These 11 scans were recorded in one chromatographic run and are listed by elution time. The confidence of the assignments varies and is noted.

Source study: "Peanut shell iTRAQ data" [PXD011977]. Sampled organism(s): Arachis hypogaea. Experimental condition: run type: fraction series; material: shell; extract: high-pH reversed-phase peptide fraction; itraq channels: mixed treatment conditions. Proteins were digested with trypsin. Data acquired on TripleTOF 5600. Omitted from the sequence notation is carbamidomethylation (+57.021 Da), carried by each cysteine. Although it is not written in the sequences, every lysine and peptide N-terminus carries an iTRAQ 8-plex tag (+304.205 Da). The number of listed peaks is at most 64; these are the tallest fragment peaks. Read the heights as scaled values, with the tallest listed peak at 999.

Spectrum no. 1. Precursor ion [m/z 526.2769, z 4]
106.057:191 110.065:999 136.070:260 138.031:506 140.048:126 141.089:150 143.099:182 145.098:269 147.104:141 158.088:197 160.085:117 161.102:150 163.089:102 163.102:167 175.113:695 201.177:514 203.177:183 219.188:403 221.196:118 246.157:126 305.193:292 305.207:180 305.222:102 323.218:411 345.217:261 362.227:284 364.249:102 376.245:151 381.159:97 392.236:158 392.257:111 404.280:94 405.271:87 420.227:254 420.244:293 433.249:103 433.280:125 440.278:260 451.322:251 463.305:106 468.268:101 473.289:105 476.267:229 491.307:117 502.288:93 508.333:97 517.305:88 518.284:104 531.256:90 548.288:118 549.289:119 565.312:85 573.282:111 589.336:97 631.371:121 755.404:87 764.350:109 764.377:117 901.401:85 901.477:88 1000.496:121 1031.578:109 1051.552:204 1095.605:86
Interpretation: SVHTEDDESLSLPGRR
Confidence: 60%
Peak labels: 364.249: a(1), 468.268: y(4)-NH3, 491.307: b(2), 565.312: y(10)++

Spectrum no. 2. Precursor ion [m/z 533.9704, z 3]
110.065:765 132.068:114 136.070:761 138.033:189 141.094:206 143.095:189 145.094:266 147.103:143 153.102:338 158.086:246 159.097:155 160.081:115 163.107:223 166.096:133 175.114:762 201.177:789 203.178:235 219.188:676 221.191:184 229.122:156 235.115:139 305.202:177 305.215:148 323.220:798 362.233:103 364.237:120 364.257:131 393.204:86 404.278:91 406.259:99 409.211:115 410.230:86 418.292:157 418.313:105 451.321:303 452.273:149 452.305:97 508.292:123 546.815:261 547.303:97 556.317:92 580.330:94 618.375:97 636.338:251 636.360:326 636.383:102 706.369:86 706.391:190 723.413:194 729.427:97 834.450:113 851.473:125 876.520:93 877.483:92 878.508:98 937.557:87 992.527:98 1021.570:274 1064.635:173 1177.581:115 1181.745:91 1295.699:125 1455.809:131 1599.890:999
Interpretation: FRDQIGAVYAR
Confidence: 90%
Peak labels: 305.215: intact tag, 452.273: b(1), 508.292: y(4), 546.815: b(7)++, 636.338: y(6), 706.391: b(3)-NH3, 723.413: b(3), 834.450: b(4)-NH3, 851.473: b(4), 877.483: y(8), 992.527: y(9), 1021.570: b(6), 1599.890: p

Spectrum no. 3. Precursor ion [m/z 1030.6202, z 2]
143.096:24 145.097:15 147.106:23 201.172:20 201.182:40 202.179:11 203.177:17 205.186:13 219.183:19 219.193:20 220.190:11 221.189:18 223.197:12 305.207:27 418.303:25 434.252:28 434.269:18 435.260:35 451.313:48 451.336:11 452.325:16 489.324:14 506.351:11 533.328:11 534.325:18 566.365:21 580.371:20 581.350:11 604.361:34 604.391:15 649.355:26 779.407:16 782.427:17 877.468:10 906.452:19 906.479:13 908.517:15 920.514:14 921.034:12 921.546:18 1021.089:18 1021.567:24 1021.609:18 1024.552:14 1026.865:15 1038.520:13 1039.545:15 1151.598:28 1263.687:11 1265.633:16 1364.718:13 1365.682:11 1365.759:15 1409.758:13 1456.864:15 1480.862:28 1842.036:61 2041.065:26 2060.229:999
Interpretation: LADKLESDEK
Confidence: 90%
Peak labels: 418.303: b(1), 451.313: y(1), 566.365: b(5)-H2O++, 580.371: y(2), 604.361: b(3), 782.427: y(4), 1021.609: p-H2O++, 1024.552: y(6), 1456.864: y(7), 1480.862: b(8), 2060.229: p

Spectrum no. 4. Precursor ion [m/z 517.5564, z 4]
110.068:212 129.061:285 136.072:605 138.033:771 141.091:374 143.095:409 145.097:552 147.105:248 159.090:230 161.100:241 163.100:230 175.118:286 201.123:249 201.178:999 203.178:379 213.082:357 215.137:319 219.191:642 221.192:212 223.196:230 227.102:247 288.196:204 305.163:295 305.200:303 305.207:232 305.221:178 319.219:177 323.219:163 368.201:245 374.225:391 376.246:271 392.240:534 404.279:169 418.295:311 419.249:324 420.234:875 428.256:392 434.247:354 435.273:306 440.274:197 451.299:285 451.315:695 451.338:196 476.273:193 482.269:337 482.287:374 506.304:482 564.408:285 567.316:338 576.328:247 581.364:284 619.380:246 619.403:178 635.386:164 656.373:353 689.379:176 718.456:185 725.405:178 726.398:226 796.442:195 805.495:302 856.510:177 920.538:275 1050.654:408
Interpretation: SPEKPDSVIALFR
Confidence: 99%
Peak labels: 175.118: y(1), 305.163: y(2)-NH3, 392.240: b(1), 435.273: y(3), 506.304: y(4), 619.403: y(5), 718.456: y(6), 805.495: y(7), 920.538: y(8), 1050.654: b(4)

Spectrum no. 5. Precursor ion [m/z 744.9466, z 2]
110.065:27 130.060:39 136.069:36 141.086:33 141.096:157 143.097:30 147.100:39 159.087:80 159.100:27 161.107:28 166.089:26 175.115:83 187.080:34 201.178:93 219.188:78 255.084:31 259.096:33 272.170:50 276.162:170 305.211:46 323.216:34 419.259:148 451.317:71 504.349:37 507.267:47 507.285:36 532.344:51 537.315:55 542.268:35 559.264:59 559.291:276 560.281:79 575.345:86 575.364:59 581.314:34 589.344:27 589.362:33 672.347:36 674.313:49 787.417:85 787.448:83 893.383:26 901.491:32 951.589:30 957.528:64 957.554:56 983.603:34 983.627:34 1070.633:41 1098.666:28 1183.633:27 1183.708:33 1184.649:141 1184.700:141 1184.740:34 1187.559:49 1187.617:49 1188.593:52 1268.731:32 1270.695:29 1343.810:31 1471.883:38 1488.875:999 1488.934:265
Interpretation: NIGLPDSLLSR
Confidence: 90%
Peak labels: 305.211: intact tag, 419.259: b(1), 504.349: a(2), 532.344: b(2), 575.345: y(5), 589.362: b(3), 787.417: y(7), 957.528: y(9), 1070.633: y(10), 1488.875: p

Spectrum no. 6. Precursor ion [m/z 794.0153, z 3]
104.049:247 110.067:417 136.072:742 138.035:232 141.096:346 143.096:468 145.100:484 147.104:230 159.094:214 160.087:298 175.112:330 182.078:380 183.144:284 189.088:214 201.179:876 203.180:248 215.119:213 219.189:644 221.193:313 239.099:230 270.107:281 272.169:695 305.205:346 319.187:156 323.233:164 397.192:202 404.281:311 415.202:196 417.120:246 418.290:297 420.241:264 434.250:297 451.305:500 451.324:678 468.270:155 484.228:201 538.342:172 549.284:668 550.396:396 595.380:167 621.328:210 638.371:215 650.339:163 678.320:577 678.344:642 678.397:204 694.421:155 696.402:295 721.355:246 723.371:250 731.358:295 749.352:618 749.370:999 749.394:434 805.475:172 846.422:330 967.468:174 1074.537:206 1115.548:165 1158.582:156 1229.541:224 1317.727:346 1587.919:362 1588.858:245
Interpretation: EDEAPPM[+15.9949]AGGMGGMGGMGGMGY
Confidence: 40%
Alternatives: EDEAPPMAGGM[+15.9949]GGMGGMGGMGY 15%; EDEAPPMAGGMGGM[+15.9949]GGMGGMGY 10%; EDEAPPMAGGMGGMGGM[+15.9949]GGMGY 10%
Peak labels (first sequence): 104.049: imm. M, 136.072: imm. Y, 182.078: y(1), 239.099: y(2), 434.250: b(1), 549.284: b(2), 650.339: a(3), 678.320: b(3), 731.358: b(4)-H2O, 749.370: b(4), 846.422: b(5)

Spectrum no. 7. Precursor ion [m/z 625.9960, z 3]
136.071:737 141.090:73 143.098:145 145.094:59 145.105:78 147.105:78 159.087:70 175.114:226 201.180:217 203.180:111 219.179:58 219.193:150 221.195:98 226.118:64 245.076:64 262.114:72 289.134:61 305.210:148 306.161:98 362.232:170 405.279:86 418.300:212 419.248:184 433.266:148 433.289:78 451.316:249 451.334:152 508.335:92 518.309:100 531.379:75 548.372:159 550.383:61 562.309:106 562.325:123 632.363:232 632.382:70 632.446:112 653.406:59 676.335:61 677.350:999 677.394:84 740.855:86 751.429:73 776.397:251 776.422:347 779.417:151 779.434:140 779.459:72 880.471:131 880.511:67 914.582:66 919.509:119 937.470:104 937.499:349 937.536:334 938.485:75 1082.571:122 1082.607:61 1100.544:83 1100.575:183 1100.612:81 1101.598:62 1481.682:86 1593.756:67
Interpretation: GAEDVYGTFNVLMR
Confidence: 99%
Peak labels: 289.134: y(2)-NH3, 305.210: intact tag, 306.161: y(2), 362.232: b(1), 405.279: a(2), 419.248: y(3), 433.266: b(2), 518.309: y(4), 562.309: b(3), 632.363: y(5), 677.350: b(4), 776.397: b(5), 779.417: y(6), 880.471: y(7), 937.499: y(8), 1100.544: y(9)

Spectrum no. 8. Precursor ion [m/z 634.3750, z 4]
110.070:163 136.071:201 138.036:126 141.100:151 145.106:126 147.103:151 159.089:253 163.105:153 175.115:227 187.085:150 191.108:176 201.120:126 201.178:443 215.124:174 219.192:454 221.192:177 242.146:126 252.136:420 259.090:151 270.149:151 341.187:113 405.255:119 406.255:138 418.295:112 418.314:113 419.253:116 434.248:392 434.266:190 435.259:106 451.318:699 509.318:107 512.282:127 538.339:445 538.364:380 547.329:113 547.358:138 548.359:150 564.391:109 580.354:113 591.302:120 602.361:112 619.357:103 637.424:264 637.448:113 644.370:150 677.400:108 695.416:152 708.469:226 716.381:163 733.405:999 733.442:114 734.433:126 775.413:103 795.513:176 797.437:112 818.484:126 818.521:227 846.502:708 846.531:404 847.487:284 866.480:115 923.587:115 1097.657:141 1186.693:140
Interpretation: EIEGLPATALGLAAQSAVSK
Confidence: 90%
Peak labels: 406.255: a(1), 434.248: b(1), 451.318: y(1), 547.329: b(2), 637.424: y(3), 708.469: y(4), 733.405: b(4), 846.502: b(5)

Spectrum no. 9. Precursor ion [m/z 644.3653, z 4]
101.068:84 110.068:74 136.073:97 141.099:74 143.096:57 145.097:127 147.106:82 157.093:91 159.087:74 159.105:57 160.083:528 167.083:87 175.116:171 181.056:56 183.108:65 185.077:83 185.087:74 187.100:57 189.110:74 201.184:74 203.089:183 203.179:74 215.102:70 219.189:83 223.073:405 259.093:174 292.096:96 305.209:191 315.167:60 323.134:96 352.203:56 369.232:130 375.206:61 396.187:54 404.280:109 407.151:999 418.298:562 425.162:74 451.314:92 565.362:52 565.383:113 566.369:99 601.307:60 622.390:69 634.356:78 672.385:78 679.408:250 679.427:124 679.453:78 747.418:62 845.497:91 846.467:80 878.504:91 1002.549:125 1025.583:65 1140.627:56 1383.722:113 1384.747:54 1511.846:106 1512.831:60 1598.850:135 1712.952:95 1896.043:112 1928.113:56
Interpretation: LFNPSLSQVQNFLEQRPPR
Confidence: 45%
Alternatives: LFNPSISQVQNFLEQRPPR 45%
Peak labels (first sequence): 175.116: y(1), 315.167: internal-SQV, 352.203: y(3)-NH3, 369.232: y(3), 375.206: internal-NFL, 418.298: b(1), 565.362: b(2), 679.408: b(3), 845.497: b(5)-H2O, 846.467: b(5)-NH3, 1383.722: y(11), 1598.850: y(13), 1896.043: y(16)

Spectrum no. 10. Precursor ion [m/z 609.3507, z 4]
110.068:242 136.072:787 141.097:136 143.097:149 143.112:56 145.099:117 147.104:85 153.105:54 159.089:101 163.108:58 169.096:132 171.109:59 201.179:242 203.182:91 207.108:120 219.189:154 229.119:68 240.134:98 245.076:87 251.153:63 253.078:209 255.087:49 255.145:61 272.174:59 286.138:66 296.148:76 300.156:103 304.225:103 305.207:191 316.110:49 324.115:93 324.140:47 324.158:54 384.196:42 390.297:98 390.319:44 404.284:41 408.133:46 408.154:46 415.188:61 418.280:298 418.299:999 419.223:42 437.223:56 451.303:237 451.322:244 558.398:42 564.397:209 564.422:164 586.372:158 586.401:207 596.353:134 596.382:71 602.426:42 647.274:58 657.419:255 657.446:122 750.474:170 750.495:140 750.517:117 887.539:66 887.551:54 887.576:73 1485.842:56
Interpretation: LPAAYEDAVEALHWIK
Confidence: 90%
Peak labels: 159.089: imm. W, 240.134: internal-PAA, 286.138: internal-DAV, 300.156: internal-AVE, 390.297: a(1), 418.299: b(1), 451.322: y(1), 558.398: a(3), 564.397: y(2), 657.419: b(4), 750.474: y(3), 887.539: y(4), 1485.842: y(10)

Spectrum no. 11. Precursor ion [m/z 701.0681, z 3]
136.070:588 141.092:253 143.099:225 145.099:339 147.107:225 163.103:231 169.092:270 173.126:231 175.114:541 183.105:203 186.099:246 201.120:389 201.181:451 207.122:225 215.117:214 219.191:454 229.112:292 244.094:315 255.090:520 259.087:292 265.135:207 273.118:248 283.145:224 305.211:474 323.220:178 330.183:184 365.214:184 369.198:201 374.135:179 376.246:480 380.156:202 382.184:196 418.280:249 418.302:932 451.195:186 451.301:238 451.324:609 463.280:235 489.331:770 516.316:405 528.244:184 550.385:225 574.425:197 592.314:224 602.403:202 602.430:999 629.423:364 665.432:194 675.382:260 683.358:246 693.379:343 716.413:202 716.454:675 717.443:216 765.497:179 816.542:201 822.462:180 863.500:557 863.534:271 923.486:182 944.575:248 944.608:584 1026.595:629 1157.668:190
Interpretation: LALVNEMYFSIILDR
Confidence: 90%
Peak labels: 273.118: y(2)-NH3, 418.302: b(1), 489.331: b(2), 516.316: y(4), 574.425: a(3), 602.430: b(3), 863.500: y(7), 944.575: b(6)